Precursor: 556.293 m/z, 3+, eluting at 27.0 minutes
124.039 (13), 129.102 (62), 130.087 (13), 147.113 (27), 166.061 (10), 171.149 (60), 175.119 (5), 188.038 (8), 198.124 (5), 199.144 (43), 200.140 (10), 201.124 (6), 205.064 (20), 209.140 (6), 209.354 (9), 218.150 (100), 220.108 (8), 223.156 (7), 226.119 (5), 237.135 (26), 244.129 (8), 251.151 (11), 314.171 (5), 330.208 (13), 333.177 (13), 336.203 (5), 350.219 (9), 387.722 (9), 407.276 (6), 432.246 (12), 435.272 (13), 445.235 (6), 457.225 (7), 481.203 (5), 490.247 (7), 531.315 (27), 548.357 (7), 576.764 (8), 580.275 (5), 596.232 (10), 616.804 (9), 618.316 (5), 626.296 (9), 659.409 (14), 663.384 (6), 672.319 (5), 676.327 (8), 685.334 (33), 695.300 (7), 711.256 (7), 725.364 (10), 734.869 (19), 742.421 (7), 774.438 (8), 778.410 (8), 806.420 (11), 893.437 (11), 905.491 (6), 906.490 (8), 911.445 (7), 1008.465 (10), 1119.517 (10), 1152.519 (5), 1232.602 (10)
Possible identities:
1. VVVHLDDDN[Deamidated]KVVDAK, almost certain, 99%
Theoretical neutral mass: 1665.8574 Da; Matched intensity: 79%; Backbone bonds with an ion: 13 of 14; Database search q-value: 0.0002; Source protein: NAD-reducing hydrogenase HoxS subunit beta (hoxH, P22320); Position in protein: 19-33; Taxon: Cupriavidus necator; Observed mass: 1665.857 Da; Order not fixed by the main ion series: none
Peak identities: 129.102 is y1-18; 130.087 is y1-17; 147.113 is y1; 171.149 is a2; 199.144 is b2; 200.140 is y2-18; 201.124 is y2-17; 209.140 is internal VH-28; 218.150 is y2; 223.156 is internal HL-28; 237.135 is internal VH; 244.129 is internal N[Deamidated]K; 251.151 is internal HL; 314.171 is internal VVD; 330.208 is y6^2; 333.177 is y3; 336.203 is internal VVH; 350.219 is internal VHL; 387.722 is y7^2; 407.276 is a4; 432.246 is y4; 435.272 is b4; 445.235 is y8^2; 457.225 is y12^3; 481.203 is internal HLDD; 490.247 is y13^3; 531.315 is y5; 548.357 is b5; 616.804 is y11^2; 618.316 is b11^2; 659.409 is y6; 663.384 is b6; 676.327 is y12-18^2; 685.334 is y12^2; 725.364 is b13^2; 734.869 is y13^2; 774.438 is y7; 778.410 is b7; 893.437 is b8; 1008.465 is b9; 1119.517 is y10; 1232.602 is y11

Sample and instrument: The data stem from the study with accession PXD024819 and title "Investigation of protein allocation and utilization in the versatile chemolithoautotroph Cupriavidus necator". The sample derives from Cupriavidus necator H16. Conditions of this sample: strain: H16 (DSM 428); genome: GCA_000009285.2; material: whole cells; setting: chemostat steady state; medium: minimal medium, ammonium limitation (fructose carbon source); dilution rate: 0.20 per hour. The protease used was trypsin. Instrument: Q Exactive HF (fragmentation by HCD).